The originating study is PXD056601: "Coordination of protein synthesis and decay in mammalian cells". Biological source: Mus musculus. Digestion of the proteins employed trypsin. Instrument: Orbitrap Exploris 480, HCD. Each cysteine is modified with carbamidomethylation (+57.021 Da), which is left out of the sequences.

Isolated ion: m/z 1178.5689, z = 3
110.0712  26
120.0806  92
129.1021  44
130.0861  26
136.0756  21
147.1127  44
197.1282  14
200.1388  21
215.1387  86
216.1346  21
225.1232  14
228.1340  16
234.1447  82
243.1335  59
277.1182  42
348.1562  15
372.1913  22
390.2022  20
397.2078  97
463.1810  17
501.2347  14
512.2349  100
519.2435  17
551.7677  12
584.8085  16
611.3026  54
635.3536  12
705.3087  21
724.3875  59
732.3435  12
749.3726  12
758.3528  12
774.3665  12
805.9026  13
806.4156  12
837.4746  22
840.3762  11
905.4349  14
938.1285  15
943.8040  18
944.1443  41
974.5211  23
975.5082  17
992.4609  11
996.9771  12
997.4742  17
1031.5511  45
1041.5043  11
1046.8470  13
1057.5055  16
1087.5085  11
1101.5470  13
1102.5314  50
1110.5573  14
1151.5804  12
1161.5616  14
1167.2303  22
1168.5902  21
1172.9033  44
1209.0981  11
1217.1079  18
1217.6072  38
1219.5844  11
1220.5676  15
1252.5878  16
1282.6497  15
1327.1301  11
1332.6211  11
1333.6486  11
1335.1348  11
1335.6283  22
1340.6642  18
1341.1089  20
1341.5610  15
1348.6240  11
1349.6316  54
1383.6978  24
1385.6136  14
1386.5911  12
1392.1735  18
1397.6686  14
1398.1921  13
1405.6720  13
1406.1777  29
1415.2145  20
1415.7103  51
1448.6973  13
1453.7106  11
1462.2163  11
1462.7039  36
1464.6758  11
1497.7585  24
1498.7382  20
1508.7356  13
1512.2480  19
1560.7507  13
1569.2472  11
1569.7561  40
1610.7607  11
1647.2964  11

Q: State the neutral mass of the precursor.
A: The m/z less the proton mass (1.00728), all multiplied by 3, is 3532.685 Da.

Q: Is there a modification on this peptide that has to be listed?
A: None to report.

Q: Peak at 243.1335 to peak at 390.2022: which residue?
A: gap=147.0687; residue=phenylalanine (F); residue mass=147.0684

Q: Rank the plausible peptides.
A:
  ELFEADPERFNNFSLNLNTNHGHILVDYSK - 99%

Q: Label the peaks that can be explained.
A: 147.1127 y1 | 234.1447 y2 | 397.2078 y3 | 512.2349 y4 | 611.3026 y5 | 724.3875 y6 | 837.4746 y7 | 974.5211 y8 | 1031.5511 y9 | 584.8085 y10++ | 1282.6497 y11 | 1383.6978 y12 | 1497.7585 y13 | 749.3726 y13++ | 1415.2145 y24++ | 243.1335 b2 | 390.2022 b3 | 519.2435 b4 | 705.3087 b6 | 1087.5085 b9 | 1348.6240 b11 | 905.4349 b15++ | 1405.6720 b24++ | 1462.2163 b25++ | 1569.2472 b27++ | 129.1021 y1-H2O | 130.0861 y1-NH3 | 216.1346 y2-H2O | 1151.5804 y10-NH3 | 225.1232 b2-H2O | 372.1913 b3-H2O | 501.2347 b4-H2O | 840.3762 b14-NH3++ | 1453.7106 b25-NH3++ | 1560.7507 b27-NH3++ | 215.1387 a2 | 1172.9033 precursor-NH3+++ | 200.1388 LN-CO internal | 228.1340 LN internal | 277.1182 FE internal | 348.1562 FEA internal | 463.1810 FEAD internal | 758.3528 PERFNN internal | 110.0712 H immonium | 120.0806 F immonium | 136.0756 Y immonium | 1406.1777 b24++ 13C | 1415.7103 y24++ 13C | 1569.7561 b27++ 13C

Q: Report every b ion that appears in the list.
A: b2, b3, b4, b6, b9, b11, b15, b24, b25 and b27.

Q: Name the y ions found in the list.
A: y1, y2, y3, y4, y5, y6, y7, y8, y9, y10, y11, y12, y13 and y24.